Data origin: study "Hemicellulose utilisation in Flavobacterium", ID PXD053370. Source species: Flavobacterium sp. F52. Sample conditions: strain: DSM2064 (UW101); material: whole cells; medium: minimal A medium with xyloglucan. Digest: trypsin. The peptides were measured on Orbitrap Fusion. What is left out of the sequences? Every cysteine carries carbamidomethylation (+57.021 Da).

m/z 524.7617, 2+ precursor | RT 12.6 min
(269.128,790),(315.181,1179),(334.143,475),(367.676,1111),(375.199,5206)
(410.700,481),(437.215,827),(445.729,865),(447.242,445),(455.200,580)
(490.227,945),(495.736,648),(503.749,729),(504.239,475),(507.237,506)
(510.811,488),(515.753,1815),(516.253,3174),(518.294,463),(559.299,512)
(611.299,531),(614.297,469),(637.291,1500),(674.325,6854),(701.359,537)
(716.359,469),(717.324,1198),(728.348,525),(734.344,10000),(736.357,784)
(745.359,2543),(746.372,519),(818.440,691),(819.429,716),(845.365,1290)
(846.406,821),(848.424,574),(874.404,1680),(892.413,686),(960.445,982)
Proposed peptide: ASRPFDAER
Chance of being right: 99%
Modifications: none; Elemental formula: C44H69N15O15; Theoretical neutral mass: 1047.5098 Da; Mass error: -0.9 ppm; Explained intensity: 76%; Bond coverage: 7 of 8; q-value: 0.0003; Observed mass: 1047.509 Da
Marked peaks:
b3: 315.181
y6 2+: 367.676
y3: 375.199
y7-NH3 2+: 437.215
y7 2+: 445.729
y4: 490.227
p-H2O 2+: 515.753
p-NH3 2+: 516.253
b5: 559.299
y5: 637.291
b6: 674.325
y6-NH3: 717.324
b7-NH3: 728.348
y6: 734.344
b7: 745.359
a8: 846.406
b8: 874.404
y8-NH3: 960.445